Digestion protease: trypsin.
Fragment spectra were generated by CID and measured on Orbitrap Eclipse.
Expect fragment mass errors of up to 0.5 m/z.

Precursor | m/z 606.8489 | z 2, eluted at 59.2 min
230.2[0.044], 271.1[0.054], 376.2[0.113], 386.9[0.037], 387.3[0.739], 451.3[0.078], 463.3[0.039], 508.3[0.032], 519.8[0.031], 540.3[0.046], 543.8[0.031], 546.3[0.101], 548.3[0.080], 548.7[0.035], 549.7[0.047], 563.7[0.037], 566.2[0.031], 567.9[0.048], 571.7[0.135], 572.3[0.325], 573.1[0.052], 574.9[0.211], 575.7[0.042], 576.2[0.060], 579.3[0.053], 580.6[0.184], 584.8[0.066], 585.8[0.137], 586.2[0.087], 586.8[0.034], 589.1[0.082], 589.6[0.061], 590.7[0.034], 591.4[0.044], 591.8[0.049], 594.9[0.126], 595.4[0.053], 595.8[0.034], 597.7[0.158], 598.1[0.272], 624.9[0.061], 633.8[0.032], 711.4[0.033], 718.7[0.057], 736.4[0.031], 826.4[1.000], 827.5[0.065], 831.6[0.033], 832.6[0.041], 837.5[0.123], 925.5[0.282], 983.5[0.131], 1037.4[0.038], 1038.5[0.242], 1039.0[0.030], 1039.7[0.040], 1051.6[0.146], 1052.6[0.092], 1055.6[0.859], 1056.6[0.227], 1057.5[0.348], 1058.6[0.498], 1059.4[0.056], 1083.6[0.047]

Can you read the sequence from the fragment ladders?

Given a precursor m/z of 606.8489 and a charge of 2+, the neutral mass equals 1211.683 Da.

Beginning at water plus a proton (19.018), read the y ions from the C-terminus:
y(n) 387.3: +368.3 = a stretch of undetermined residues
y(n) 736.4: +349.1 = possibly W + Y (order not shown)
y(n) 837.5: +101.1 = T
Whole peptide (MH+) minus the last y ion: 375.2 = A with the terminal +304.21

With a proton (1.007) as the starting point, the b ladder from the N-terminus reads:
b1 376.2: +375.2 = A with the terminal +304.21
b3 548.3: +172.1 = possibly A + T, or D + G (order not shown)
b4 711.4: +163.1 = Y
b5 826.4: +115.0 = D
b6 925.5: +99.1 = V
b7 1038.5: +113.0 = L/I
Remainder from the last b ion to MH+ minus water: 156.2 = R

From b 548.3, y 736.4 and the neutral mass: 71.0 = A

(+304.21)-ATAYDVIR is the matched peptide, and its calculated mass is 1211.683 Da. The steps do not tell L from I, so the letters chosen there are not shown by the ladders.

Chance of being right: 99%
Marked peaks:
- y2-NH3, 271.1
- b1, 376.2
- y3, 387.3
- b3, 548.3
- p-H2O++, 598.1
- b4, 711.4
- y6, 736.4
- b5, 826.4
- b5 isotope, 827.5
- y7, 837.5
- b6, 925.5
- b7, 1038.5